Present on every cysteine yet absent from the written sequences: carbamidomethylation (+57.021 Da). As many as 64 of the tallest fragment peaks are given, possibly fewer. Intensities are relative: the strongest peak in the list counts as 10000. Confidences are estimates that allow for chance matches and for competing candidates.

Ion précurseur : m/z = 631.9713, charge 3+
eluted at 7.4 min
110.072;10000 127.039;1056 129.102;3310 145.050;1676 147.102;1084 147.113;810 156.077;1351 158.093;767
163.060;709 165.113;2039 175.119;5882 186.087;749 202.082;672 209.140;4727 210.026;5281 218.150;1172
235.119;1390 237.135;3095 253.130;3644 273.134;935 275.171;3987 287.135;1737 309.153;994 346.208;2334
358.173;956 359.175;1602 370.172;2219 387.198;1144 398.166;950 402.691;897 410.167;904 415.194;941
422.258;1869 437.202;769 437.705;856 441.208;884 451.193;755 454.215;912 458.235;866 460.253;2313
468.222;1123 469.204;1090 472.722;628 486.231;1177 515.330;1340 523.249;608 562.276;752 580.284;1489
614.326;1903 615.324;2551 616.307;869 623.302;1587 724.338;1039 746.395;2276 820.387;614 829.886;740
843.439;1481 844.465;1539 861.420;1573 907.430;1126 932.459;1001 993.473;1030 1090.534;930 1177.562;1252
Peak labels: 175.119 y1 +R, 746.395 y6, 861.420 y7 +N(deam), 932.459 y8 +A, 1090.534 y10 +SA, 1177.562 y11 +S, 237.135 b2 +HV, 580.284 b6, 359.175 b7^2+ +H, 402.691 b8^2+ +S, 158.093 y1-17, 820.387 y16-18^2+, 562.276 b6-18, 437.202 b9-18^2+, 472.722 b10-18^2+, 209.140 a2, 110.072 H immonium, 437.705 b9-18^2+ 13C
Likeliest peptide: HVANSAHSSAAN(deam)GHYTLR - highly likely
Modifications: deamidation on N12 | Chemical formula: C79H120N28O27 | Share of listed intensity explained: 36% | Backbone bonds with an ion: 8 of 17 | Measured neutral mass: 1892.892 Da | Residues the ladder does not order: H1-V2, A3-A6, S9-A10, G13-L17

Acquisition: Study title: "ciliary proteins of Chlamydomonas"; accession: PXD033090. The sample is from Chlamydomonas reinhardtii. Sample conditions: strain: 21gr (CC-1690, mt+); genotype: wild type; material: cilia. Protease for the digest: trypsin. Acquired on Q Exactive HF with HCD.